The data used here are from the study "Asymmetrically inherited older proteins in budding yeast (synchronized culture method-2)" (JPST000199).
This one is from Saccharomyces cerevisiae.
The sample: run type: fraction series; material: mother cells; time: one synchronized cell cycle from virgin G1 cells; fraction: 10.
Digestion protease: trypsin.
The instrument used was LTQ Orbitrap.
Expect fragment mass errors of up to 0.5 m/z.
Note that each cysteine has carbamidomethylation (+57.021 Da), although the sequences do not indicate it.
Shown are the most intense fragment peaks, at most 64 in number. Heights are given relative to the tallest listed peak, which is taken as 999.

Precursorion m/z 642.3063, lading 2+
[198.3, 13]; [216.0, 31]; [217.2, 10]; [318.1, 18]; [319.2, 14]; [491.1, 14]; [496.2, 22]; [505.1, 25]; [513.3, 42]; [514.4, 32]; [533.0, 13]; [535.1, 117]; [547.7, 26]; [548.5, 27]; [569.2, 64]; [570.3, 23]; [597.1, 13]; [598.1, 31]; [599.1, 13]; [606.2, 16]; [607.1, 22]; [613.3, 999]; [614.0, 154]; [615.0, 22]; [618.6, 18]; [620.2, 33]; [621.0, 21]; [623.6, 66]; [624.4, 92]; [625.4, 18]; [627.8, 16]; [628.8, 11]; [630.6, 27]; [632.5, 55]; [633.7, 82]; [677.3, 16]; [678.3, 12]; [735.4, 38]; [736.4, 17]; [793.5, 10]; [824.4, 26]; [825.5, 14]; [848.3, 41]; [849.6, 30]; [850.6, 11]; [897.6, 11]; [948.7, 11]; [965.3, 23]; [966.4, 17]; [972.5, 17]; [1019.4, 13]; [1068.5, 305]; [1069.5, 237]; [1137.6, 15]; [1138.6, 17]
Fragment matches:
216.0	b2
535.1	y9(2+)
607.1	b5
824.4	y7
825.5	y7 M+1
965.3	b8
966.4	b8 M+1
1068.5	y9
1069.5	y9 M+1
Best hit: SKPFFWGDGDK - 0.99
Modified residues: none
Formula: C61H82N14O17
Mass error: -0.1 ppm
Intensity explained: 26%
Backbone bonds with an ion: 4 of 10
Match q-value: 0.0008
From protein: Cytochrome c oxidase subunit 13, mitochondrial (COX13, P32799)
Position in protein: 103-113
Observed mass: 1282.598 Da